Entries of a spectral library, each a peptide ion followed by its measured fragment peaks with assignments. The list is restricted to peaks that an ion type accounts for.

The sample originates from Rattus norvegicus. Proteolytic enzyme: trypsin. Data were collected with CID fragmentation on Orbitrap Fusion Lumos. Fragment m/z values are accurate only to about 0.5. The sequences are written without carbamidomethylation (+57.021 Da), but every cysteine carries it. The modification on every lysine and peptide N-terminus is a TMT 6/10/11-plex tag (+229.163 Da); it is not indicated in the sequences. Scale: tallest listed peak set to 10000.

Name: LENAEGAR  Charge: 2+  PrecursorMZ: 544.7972
```
* m/z 175.1: 1835 y(1)
* m/z 229.1: 616 y(2)-17
* m/z 246.1: 1298 y(2)
* m/z 286.1: 1061 y(3)-17
* m/z 303.2: 5317 y(3)
* m/z 315.3: 454 a(1)
* m/z 343.2: 1282 b(1)
* m/z 444.3: 803 a(2)
* m/z 472.3: 3293 b(2)
* m/z 503.2: 459 y(5)
* m/z 535.7: 2876 p-18(2+)
* m/z 586.4: 1082 b(3)
* m/z 600.3: 422 y(6)-17
* m/z 617.2: 3342 y(6)
* m/z 629.3: 786 a(4)
* m/z 657.4: 1940 b(4)
* m/z 746.3: 3013 y(7)
* m/z 758.4: 1209 a(5)
* m/z 786.4: 10000 b(5)
* m/z 787.3: 778 b(5) isotope
* m/z 843.4: 4038 b(6)
* m/z 886.5: 967 a(7)
* m/z 914.5: 3806 b(7)
```
How sure: 0.99

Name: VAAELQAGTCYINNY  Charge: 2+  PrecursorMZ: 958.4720
```
* m/z 329.3: 857 b(1)
* m/z 393.2: 1065 y(3)-17
* m/z 400.2: 995 b(2)
* m/z 410.2: 3272 y(3)
* m/z 411.3: 1096 y(3) isotope
* m/z 471.3: 906 b(3)
* m/z 523.2: 993 y(4)
* m/z 600.4: 3029 b(4)
* m/z 686.4: 1874 y(5)
* m/z 687.3: 1036 y(5) isotope
* m/z 713.4: 4321 b(5)
* m/z 714.4: 2507 b(5) isotope
* m/z 829.4: 1073 y(6)-17
* m/z 841.5: 10000 b(6)
* m/z 842.5: 5880 b(6) isotope
* m/z 846.4: 2878 y(6)
* m/z 912.5: 8438 b(7)
* m/z 969.5: 1499 b(8)
* m/z 987.4: 1853 y(8)-17
* m/z 1004.5: 3989 y(8)
* m/z 1058.5: 1359 y(9)-17
* m/z 1070.6: 5551 b(9)
* m/z 1071.6: 4617 b(9) isotope
* m/z 1075.5: 4117 y(9)
* m/z 1203.6: 2117 y(10)
* m/z 1230.7: 4168 b(10)
* m/z 1231.7: 3847 b(10) isotope
* m/z 1316.7: 986 y(11)
* m/z 1393.8: 2786 b(11)
* m/z 1506.8: 6613 b(12)
```
How sure: 0.99